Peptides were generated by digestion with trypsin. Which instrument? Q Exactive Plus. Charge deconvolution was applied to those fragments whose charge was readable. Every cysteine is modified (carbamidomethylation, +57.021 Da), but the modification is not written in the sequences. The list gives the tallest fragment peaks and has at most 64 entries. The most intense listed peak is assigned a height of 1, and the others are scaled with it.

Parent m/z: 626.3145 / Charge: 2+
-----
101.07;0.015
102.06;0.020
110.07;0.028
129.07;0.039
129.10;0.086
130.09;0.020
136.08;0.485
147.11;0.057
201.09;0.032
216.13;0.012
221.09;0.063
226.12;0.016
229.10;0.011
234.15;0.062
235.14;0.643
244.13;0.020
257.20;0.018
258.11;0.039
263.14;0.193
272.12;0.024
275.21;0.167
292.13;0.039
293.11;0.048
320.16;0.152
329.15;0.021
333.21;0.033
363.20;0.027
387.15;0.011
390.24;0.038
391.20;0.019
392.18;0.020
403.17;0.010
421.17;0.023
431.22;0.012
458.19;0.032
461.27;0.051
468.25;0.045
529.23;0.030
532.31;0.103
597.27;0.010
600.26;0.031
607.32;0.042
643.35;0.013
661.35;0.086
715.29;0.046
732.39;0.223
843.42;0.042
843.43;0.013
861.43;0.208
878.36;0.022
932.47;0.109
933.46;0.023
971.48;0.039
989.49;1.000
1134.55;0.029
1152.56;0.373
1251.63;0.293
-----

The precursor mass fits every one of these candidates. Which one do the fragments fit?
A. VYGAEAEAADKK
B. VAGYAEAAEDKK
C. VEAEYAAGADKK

Option A. The b and y ions that match come to 15 for A, 8 for B and 5 for C.

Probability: 99%
Assignments: {"y1": 147.11, "y2": 275.21, "y3": 390.24, "y4": 461.27, "y5": 532.31, "y6": 661.35, "y7": 732.39, "y8": 861.43, "y8++": 431.22, "y9": 932.47, "y10": 989.49, "y11": 1152.56, "b2": 263.14, "b3": 320.16, "b4": 391.20, "y1-H2O": 129.10, "y1-NH3": 130.09, "y2-H2O": 257.20, "y6-H2O": 643.35, "y8-H2O": 843.42, "y10-H2O": 971.48, "y11-H2O": 1134.55, "a2": 235.14, "a4": 363.20, "p": 1251.63, "internal GA-CO": 101.07, "internal GA": 129.07, "internal AE": 201.09, "internal DK-CO": 216.13, "internal YG": 221.09, "internal DK": 244.13, "internal GAE": 258.11, "internal AEA": 272.12, "internal YGA": 292.13, "internal GAEA": 329.15, "internal EAAD": 387.15, "internal YGAE": 421.17, "Imm-E": 102.06, "Imm-Y": 136.08}